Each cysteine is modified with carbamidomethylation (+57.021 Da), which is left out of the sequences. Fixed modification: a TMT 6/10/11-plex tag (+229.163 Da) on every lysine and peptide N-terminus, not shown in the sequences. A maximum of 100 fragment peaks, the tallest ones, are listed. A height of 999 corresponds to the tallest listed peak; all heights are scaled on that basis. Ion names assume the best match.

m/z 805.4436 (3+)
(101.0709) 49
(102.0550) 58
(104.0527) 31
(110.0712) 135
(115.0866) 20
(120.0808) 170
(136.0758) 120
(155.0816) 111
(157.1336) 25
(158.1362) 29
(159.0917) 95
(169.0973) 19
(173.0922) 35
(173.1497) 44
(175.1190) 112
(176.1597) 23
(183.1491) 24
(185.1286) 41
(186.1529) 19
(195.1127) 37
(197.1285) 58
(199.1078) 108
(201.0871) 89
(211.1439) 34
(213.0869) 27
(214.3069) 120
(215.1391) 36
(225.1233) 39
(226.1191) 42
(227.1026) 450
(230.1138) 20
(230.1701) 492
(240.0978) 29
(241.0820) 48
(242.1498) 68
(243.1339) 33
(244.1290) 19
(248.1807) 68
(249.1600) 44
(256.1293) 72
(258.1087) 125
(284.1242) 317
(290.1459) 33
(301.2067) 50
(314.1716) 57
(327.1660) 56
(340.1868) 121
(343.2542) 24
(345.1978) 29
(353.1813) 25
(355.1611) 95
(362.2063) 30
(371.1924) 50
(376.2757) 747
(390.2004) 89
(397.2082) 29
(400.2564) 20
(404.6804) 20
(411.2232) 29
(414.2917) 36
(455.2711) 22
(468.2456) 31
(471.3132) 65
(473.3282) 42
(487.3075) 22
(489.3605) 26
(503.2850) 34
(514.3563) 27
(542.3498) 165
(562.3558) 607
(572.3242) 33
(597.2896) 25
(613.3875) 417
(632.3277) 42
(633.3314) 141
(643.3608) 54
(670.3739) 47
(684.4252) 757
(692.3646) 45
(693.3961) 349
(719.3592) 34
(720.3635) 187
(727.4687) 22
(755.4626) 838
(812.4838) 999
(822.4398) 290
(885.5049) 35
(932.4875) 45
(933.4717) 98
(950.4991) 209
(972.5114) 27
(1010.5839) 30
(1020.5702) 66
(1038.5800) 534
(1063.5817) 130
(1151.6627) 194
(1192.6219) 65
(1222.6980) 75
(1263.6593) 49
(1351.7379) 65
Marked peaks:
812.4838,b8
755.4626,b7
684.4252,b6
376.2757,y1
562.3558,y2
1038.5800,b10
230.1701,intact tag
227.1026,internal PE
613.3875,b5
693.3961,y3
284.1242,internal GPE
822.4398,y4
950.4991,y5
1151.6627,b11
542.3498,b4
1063.5817,y6
258.1087,internal QE
340.1868,internal PEL
155.0816,internal GP
199.1078,internal PE-CO
933.4717,y5-NH3
159.0917,Imm-W
355.1611,internal AGPE
201.0871,internal AE
1222.6980,b12
242.1498,internal LQ
1020.5702,b10-H2O
1192.6219,y7
471.3132,b3
1351.7379,b13
102.0550,Imm-E
314.1716,internal ELA
301.2067,b1
371.1924,internal ELQ
1263.6593,y8
101.0709,Imm-Q
932.4875,y5-H2O
226.1191,internal AGP
185.1286,internal LA
225.1233,internal EL-H2O
414.2917,b2
215.1391,internal EL-CO
173.0922,internal AE-CO
243.1339,internal EL
104.0527,Imm-M
1010.5839,a10
240.0978,internal QE-H2O
411.2232,internal PELA
397.2082,internal GPEL
972.5114,y16++
514.3563,a4
157.1336,internal LA-CO
353.1813,internal ELQ-H2O
727.4687,a7
230.1138,internal QE-CO
Top candidate: ALGAAAAGPELAELQEMWK - confident, 99%
Modifications: only the fixed ones | Backbone bonds with an ion: 17 of 18 | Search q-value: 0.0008 | Protein's organism: Homo sapiens | Precursor neutral mass: 2413.309 Da

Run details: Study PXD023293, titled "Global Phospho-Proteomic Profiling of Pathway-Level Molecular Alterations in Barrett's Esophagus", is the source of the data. Sample origin: Homo sapiens. The sample: material: esophageal biopsy; multiplexed: Barrett's esophagus, paired adjacent normal and non-Barrett's control biopsies. Protein digestion was performed with trypsin. Acquisition instrument: Q Exactive HF-X. Peaks come from MaxQuant's processed lists, in which most multiply charged fragments are given as 1+.